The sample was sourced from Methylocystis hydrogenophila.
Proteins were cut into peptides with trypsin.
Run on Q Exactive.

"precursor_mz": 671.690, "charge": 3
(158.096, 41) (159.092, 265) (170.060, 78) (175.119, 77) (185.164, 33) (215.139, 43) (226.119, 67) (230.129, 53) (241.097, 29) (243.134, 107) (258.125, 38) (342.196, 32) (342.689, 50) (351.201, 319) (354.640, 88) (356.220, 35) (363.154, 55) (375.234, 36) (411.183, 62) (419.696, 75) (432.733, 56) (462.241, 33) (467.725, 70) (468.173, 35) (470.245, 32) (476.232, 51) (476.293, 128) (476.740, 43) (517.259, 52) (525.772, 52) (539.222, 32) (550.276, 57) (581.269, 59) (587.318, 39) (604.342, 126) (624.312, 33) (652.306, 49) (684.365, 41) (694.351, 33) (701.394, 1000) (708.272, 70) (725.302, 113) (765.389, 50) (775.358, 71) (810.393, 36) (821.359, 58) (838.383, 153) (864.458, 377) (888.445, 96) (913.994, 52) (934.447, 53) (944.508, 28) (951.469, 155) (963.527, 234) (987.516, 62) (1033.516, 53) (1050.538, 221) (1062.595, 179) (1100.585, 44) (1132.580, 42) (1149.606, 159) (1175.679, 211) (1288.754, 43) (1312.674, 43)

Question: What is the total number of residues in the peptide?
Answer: Peptide length = 17 residues.

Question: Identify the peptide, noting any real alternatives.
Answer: WADTNHIIVVYPQTISR
P(correct): 99%

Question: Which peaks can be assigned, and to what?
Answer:
y1 175.119
y3 375.234
y5 604.342
y6 701.394
y6(2+) 351.201
y7 864.458
y7(2+) 432.733
y8 963.527
y9 1062.595
y10 1175.679
y11 1288.754
y16(2+) 913.994
b2 258.125
b6 725.302
b6(2+) 363.154
b7 838.383
b7(2+) 419.696
b8 951.469
b9 1050.538
b9(2+) 525.772
b10 1149.606
b11 1312.674
y5-NH3 587.318
y6-NH3 684.365
y6-H2O(2+) 342.196
y6-NH3(2+) 342.689
b6-NH3 708.272
b6-NH3(2+) 354.640
b7-NH3 821.359
b7-NH3(2+) 411.183
b8-NH3 934.447
b8-NH3(2+) 467.725
b9-NH3 1033.516
b9-NH3(2+) 517.259
b10-NH3 1132.580
a2 230.129
a7 810.393
internal TI 215.139
internal PQ 226.119
Imm-W 159.092